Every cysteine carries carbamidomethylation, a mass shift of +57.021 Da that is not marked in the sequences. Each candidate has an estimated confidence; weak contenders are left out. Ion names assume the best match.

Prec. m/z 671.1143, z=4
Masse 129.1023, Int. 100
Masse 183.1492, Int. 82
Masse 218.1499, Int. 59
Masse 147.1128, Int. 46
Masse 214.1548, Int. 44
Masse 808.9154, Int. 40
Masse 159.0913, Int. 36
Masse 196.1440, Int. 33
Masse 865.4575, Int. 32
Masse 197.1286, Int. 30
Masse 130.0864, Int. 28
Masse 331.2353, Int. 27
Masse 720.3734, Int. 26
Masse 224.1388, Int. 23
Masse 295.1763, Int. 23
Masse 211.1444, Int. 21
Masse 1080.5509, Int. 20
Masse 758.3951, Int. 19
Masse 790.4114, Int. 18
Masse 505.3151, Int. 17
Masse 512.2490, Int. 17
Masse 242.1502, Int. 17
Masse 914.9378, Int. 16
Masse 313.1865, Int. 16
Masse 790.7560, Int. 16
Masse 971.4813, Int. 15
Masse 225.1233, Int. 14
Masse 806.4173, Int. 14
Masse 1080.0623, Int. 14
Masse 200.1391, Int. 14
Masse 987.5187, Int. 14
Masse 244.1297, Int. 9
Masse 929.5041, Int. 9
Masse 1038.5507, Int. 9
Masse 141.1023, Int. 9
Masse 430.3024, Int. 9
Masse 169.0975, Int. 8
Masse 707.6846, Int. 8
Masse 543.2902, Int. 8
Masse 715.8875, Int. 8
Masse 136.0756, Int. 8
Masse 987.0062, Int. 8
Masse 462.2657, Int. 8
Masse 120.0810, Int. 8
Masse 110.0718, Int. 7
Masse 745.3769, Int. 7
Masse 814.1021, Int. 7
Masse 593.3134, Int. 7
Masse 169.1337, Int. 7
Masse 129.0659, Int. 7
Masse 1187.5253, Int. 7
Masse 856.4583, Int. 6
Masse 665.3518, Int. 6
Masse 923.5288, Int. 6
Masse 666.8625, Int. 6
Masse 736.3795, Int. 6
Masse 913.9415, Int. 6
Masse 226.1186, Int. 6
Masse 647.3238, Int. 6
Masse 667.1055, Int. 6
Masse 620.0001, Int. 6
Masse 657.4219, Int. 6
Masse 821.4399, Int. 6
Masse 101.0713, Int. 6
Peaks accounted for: 147.1128 y1, 218.1499 y2, 331.2353 y3, 430.3024 y4, 657.4219 y6, 923.5288 y8, 462.2657 y8++, 1038.5507 y9, 665.3518 y11++, 715.8875 y12++, 808.9154 y14++, 865.4575 y15++, 929.5041 y16++, 620.0001 y16+++, 987.0062 y17++, 1080.0623 y18++, 720.3734 y18+++, 790.4114 y20+++, 814.1021 y21+++, 242.1502 b2, 313.1865 b3, 758.3951 b13++, 129.1023 y1-H2O, 130.0864 y1-NH3, 200.1391 y2-H2O, 856.4583 y15-H2O++, 224.1388 b2-H2O, 225.1233 b2-NH3, 295.1763 b3-H2O, 505.3151 b5-H2O, 806.4173 b7-H2O, 101.0713 a1, 214.1548 a2, 666.8625 prec-NH3++++, 141.1023 internal AP-CO, 169.0975 internal AP, 183.1492 internal PI-CO, 211.1444 internal PI, 244.1297 internal DK, 512.2490 internal PIWD, 543.2902 internal IWDK, 110.0718 imm(H), 136.0756 imm(Y), 159.0913 imm(W)
Match: QLAPIWDKLGETYKDHENIVIAK (99%)
Chemical formula: C123H193N31O36
Error: +2.1 ppm
Share of listed intensity explained: 80%
Bond coverage: 17 of 22
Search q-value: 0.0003
Taxon: Homo sapiens
Neutral mass: 2680.428 Da
Order not shown by the fragments: Q1-L2, P4-I5, G10-E11, H16-E17, N18-I19

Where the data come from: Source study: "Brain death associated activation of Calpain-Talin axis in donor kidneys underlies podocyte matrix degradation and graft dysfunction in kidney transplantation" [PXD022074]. The material is from Homo sapiens. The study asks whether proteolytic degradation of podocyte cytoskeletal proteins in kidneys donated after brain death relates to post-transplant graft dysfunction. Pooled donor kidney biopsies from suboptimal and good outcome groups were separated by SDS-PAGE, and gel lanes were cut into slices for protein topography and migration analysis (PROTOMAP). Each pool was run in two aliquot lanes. The sample: run type: fraction series; material: kidney cortex biopsy, pooled; fraction: gel slice 12. Proteins were proteolysed with trypsin. The measurements were made on Q Exactive HF.